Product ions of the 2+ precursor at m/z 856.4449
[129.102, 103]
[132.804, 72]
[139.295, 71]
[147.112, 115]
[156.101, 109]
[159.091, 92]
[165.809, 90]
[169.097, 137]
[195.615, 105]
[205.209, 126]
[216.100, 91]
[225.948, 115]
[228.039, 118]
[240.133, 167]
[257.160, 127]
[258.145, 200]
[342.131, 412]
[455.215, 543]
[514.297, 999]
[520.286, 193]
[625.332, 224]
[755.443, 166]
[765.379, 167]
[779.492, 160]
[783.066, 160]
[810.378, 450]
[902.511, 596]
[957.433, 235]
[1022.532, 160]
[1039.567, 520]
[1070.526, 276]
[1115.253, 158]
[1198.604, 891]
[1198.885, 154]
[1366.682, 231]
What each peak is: {"147.11": "y1 +K", "514.30": "y5", "755.44": "y7 +IQ", "902.51": "y8 +F", "1039.57": "y9 +H", "520.29": "y9^2", "342.13": "b3 +(-17.03)-QTE", "455.22": "b4 +L", "810.38": "b7 +FAH", "957.43": "b8 +F", "1070.53": "b9 +I", "1198.60": "b10 +Q", "1366.68": "b12 +PA", "129.10": "y1-H2O", "257.16": "y2-H2O", "258.15": "y2-NH3", "625.33": "y6-NH3", "1022.53": "y9-NH3", "169.10": "int. PA", "240.13": "int. PAA"}
Assignment: (-17.03)-QTELFAHFIQPAAQK (prob. 0.99)
Modifications: cyclisation to pyroglutamate on the N-terminus | Chemical formula: C80H118N20O22 | Monoisotopic mass: 1710.8730 Da | Mass error: +1.3 ppm | Cleavages seen: 9 of 14 | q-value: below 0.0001 | From protein: SWI/SNF-related matrix-associated actin-dependent regulator of chromatin subfamily A member 5 (Smarca5, Q91ZW3) | Organism: Mus musculus | Neutral mass: 1710.875 Da

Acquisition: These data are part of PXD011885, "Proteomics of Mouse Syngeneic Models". The sample was sourced from Mus musculus. Lysis in 100 mM sodium carbonate; 20,000 g pellet as membrane fraction solubilised in RIPA; FASP digestion with trypsin/LysC; nano-LC C18 EASY-Spray column on Q Exactive, label-free (LFQ). Sample details: strain: 4T1; tumor type: breast cancer; extract: membrane-enriched fraction. The peptides result from digestion with trypsin. Note that the data were acquired on Q Exactive with HCD fragmentation.